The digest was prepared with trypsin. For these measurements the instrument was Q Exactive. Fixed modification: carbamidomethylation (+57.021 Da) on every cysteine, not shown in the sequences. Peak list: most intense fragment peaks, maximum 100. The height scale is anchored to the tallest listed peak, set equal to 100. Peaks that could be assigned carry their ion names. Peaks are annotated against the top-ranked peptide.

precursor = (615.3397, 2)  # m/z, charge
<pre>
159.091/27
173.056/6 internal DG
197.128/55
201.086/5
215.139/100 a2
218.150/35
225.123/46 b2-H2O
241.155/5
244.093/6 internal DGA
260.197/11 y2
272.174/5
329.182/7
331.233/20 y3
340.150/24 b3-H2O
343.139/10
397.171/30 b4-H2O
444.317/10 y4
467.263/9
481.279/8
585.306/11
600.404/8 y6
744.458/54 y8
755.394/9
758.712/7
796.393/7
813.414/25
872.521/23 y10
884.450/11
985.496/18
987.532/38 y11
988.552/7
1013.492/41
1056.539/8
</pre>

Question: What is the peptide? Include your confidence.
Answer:
* EIDGAGSGVLAIK - very strong, 99%

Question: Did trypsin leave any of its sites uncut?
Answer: No missed sites.

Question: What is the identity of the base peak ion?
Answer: The peak at m/z 215.139 is the ion a2, which here means the first 2 residues (EI), charge 1+, minus CO.